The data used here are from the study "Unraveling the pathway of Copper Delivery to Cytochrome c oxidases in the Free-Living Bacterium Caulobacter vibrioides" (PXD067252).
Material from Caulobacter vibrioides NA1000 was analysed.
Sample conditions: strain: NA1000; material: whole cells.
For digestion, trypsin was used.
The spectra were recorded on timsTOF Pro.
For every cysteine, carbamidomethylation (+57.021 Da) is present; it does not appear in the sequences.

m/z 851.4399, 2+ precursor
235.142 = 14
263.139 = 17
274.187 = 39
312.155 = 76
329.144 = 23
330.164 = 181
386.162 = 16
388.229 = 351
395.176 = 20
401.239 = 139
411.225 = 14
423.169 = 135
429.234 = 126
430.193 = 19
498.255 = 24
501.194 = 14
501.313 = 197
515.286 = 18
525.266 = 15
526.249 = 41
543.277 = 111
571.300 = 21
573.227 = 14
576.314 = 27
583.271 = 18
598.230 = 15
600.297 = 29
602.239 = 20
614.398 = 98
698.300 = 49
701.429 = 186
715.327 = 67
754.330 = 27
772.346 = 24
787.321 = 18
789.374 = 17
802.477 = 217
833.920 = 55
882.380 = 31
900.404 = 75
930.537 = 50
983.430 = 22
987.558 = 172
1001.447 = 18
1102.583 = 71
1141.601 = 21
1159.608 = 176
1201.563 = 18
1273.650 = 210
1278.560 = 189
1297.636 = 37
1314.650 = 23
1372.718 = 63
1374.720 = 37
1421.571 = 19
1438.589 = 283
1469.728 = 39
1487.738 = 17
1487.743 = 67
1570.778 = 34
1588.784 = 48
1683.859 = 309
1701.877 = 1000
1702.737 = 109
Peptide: LTDVNGDGQTSLINVR (confidence 99%)
Modified residues: none | Precursor mass error: -2.4 ppm | Bonds covered: 14 of 15 | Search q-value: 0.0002 | Source protein: TonB-dependent receptor (CCNA_03248, A0A0H3CB68) | Location: 459-474 | Species: Caulobacter vibrioides | Order not shown by the fragments: V15-R16
Explained peaks: 274.187 [y2], 388.229 [y3], 501.313 [y4], 614.398 [y5], 701.429 [y6], 802.477 [y7], 930.537 [y8], 987.558 [y9], 1102.583 [y10], 1159.608 [y11], 1273.650 [y12], 1372.718 [y13], 1487.743 [y14], 1588.784 [y15], 330.164 [b3], 429.234 [b4], 543.277 [b5], 600.297 [b6], 715.327 [b7], 772.346 [b8], 900.404 [b9], 1001.447 [b10], 1201.563 [b12], 1314.650 [b13], 1141.601 [y11-18], 571.300 [y11-18^2], 1469.728 [y14-18], 1570.778 [y15-18], 312.155 [b3-18], 411.225 [b4-18], 525.266 [b5-18], 526.249 [b5-17], 583.271 [b6-17], 698.300 [b7-17], 754.330 [b8-18], 1297.636 [b13-17], 401.239 [a4], 1701.877 [p], 329.144 [int. DVN], 430.193 [int. TDVN]